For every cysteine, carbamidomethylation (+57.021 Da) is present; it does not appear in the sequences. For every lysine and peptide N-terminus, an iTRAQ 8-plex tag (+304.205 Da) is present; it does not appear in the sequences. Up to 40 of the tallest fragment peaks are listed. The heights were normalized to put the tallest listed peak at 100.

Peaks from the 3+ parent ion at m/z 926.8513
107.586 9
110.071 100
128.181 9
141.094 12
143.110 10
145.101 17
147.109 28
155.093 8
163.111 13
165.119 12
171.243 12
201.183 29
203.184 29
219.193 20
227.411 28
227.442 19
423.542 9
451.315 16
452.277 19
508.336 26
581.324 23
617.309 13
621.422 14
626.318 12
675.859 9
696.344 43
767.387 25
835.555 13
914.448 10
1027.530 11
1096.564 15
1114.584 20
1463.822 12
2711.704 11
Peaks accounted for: y1 451.315; y2 508.336; y3 621.422; y5 835.555; b1 452.277; b2 581.324; b3 696.344; b4 767.387; b5 914.448; b6 1027.530; b7 1114.584; b8++ 626.318; b9++ 675.859; b7-H2O 1096.564; b8-H2O++ 617.309; immonium H 110.071
Suggested sequence: FEN(+0.98)AFLSHVISQHQTLLGK [99%]
Modifications: deamidation on N3
Precursor error: -0.2 ppm
Intensity explained: 56%
Bond coverage: 13 of 18
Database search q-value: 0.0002
Taxon: Capra hircus

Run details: Species sampled: Capra hircus. Recorded for this sample: strain: Anhui white goat; material: ovary; itraq mix: prepubertal and pubertal ovaries. enzyme=trypsin. The mass spectrometer was Q Exactive HF.